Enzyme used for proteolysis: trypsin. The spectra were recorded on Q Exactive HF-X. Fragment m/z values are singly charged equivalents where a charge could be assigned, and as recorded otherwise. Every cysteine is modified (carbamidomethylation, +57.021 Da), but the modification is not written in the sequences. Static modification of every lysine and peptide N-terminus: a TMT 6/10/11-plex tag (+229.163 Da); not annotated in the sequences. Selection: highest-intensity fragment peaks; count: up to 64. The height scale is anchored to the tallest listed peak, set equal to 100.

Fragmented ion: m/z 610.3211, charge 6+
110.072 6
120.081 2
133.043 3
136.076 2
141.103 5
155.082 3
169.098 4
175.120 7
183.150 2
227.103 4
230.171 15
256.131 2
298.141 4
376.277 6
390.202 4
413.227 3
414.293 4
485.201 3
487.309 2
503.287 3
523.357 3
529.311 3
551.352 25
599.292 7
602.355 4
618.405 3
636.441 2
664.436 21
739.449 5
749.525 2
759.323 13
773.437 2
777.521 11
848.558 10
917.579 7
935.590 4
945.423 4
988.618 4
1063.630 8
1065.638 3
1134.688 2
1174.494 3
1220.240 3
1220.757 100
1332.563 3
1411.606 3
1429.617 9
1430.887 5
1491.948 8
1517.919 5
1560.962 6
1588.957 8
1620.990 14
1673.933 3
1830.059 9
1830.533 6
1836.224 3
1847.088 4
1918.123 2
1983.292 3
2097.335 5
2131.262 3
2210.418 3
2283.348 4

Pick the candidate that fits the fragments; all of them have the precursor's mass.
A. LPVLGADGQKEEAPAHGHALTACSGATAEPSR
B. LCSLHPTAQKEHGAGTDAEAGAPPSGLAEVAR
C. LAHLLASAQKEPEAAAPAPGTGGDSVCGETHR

C, i.e. LAHLLASAQKEPEAAAPAPGTGGDSVCGETHR.

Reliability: secure, 99%
Marked peaks: 110.072 immonium H, 133.043 immonium C(cam), 141.103 internal AP-28, 155.082 internal PG, 169.098 internal AP, 175.120 y1, 227.103 internal EP, 230.171 intact tag, 256.131 internal PGT, 298.141 internal PEA, 413.227 y3, 414.293 b2, 485.201 internal PGTGGD, 487.309 internal KE, 523.357 a3, 551.352 b3, 599.292 y5, 636.441 a4, 664.436 b4, 749.525 a5, 759.323 y6, 777.521 b5, 848.558 b6, 917.579 b7-18, 935.590 b7, 945.423 y8, 988.618 b8-18, 1134.688 b9, 1174.494 y11, 1332.563 y13, 1411.606 y14-18, 1429.617 y14, 1491.948 b10, 1620.990 b11, 1830.059 b13-17, 1847.088 b13, 1918.123 b14